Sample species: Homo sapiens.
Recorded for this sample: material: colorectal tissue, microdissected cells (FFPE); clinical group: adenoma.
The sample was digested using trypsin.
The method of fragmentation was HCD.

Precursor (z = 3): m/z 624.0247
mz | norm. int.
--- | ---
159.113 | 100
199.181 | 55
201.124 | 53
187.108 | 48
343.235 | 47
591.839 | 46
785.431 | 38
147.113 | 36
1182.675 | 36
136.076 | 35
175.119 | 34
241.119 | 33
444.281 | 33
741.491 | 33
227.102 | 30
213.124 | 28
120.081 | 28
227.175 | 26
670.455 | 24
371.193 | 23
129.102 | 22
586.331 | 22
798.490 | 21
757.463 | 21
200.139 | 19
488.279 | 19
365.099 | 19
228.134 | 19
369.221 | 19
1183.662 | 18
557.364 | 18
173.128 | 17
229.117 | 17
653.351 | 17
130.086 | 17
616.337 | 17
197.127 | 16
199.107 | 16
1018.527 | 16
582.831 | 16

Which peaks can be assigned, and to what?
147.113 y1+ +K, 343.235 y3+ +PV, 444.281 y4+ +T, 557.364 y5+ +L, 670.455 y6+ +L, 741.491 y7+ +A, 1182.675 y11+, 591.839 y11++, 187.108 b2+ +SV, 488.279 b5+ +STL, 785.431 b8+ +SLP, 129.102 y1-H2O+, 130.086 y1-NH3+, 582.831 y11-H2O++, 159.113 a2+, 173.128 internal LS-CO, 197.127 internal PV, 199.107 internal TP, 199.181 internal LL-CO, 201.124 internal LS, 227.102 internal PE, 227.175 internal LL

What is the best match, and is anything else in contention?
SVSTLSLPESQALLTPVK, high

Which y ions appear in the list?
y1, y3, y4, y5, y6, y7 and y11.